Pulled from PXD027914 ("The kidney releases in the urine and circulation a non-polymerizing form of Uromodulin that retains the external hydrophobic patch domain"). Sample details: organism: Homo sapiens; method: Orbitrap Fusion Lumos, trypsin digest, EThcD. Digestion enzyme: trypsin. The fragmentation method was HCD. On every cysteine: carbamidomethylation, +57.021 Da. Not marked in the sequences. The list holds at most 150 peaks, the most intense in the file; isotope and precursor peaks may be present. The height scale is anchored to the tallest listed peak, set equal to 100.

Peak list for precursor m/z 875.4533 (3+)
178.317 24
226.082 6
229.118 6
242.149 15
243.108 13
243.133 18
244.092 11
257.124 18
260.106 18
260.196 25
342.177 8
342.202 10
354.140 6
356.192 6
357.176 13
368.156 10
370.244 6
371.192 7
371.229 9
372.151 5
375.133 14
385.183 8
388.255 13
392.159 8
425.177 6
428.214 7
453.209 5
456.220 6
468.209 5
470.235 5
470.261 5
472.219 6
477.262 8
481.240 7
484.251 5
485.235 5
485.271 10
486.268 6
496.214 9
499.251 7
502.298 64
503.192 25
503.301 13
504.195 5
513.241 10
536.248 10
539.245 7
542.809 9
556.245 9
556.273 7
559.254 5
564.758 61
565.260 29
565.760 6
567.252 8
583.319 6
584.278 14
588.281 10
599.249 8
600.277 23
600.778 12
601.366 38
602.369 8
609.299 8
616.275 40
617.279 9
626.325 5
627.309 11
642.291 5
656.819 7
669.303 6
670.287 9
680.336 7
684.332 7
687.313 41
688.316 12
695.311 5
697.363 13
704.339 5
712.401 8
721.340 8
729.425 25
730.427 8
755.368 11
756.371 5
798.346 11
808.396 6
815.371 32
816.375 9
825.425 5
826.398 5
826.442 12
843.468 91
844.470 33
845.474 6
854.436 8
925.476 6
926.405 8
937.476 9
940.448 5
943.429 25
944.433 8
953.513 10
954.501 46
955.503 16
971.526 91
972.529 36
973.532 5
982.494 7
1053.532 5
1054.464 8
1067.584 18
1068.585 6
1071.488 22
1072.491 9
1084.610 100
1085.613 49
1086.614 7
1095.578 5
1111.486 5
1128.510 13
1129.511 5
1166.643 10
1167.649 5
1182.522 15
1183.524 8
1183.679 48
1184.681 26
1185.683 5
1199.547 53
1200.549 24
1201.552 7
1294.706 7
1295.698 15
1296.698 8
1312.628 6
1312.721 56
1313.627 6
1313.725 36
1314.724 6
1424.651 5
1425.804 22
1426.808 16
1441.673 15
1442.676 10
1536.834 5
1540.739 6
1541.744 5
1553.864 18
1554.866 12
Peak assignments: y2 260.20, y3 388.26, y4 502.30, y5 601.37, y6 729.43, y7 843.47, y8 971.53, y8²⁺ 486.27, y9 1084.61, y9²⁺ 542.81, y10 1183.68, y11 1312.72, y12 1425.80, y14 1553.86, b2 260.11, b3 375.13, b4 503.19, b5 616.28, b6 687.31, b7 815.37, b8 943.43, b9 1071.49, b10 1128.51, b11 1199.55, b12 1312.63, b13 1441.67, b14 1540.74, y3-H2O 370.24, y3-NH3 371.23, y4-NH3 485.27, y6-NH3 712.40, y7-NH3 826.44, y8-NH3 954.50, y9-NH3 1067.58, y10-NH3 1166.64, y11-H2O 1294.71, y11-NH3 1295.70, y14-NH3 1536.83, b5-NH3 599.25, b6-H2O 669.30, b6-NH3 670.29, b7-NH3 798.35, b8-NH3 926.41, b9-NH3 1054.46, b10-NH3 1111.49, b11-NH3 1182.52, b13-NH3 1424.65, a5 588.28, EV internal 229.12, QL internal 242.15, QN internal 243.11, IE internal 243.13, QD internal 244.09, QQ internal 257.12, NQV internal 342.18, IEV internal 342.20, LQN internal 356.19, DQL internal 357.18, GAIE internal 371.19, QDQ internal 372.15, QQQ internal 385.18, DQLA internal 428.21, AQQQ internal 456.22, QNQV internal 470.24, EVLQ internal 470.26, LQNQ internal 484.25, QDQL internal 485.24, y4 13C 503.30, b4 13C 504.20, y5 13C 602.37, b5 13C 617.28, b6 13C 688.32, y6 13C 730.43, b7 13C 816.38, y7 13C 844.47, y7 13C2 845.47, b8 13C 944.43, y8-NH3 13C 955.50, y8 13C 972.53, y8 13C2 973.53, y9-NH3 13C 1068.59, b9 13C 1072.49, y9 13C 1085.61, y9 13C2 1086.61, b10 13C 1129.51, y10-NH3 13C 1167.65, b11-NH3 13C 1183.52, y10 13C 1184.68, y10 13C2 1185.68, b11 13C 1200.55, b11 13C2 1201.55, y11-NH3 13C 1296.70, b12 13C 1313.63, y11 13C 1313.73, y11 13C2 1314.72, y12 13C 1426.81, b13 13C 1442.68, b14 13C 1541.74, y14 13C 1554.87
ID: MQDQLAQQQGAIEVLQNQVNQLK (possible); MQDQIAQQQGAIEVLQNQVNQLK (possible)
I/L variants: identical fragment masses.
Precursor neutral mass: 2623.338 Da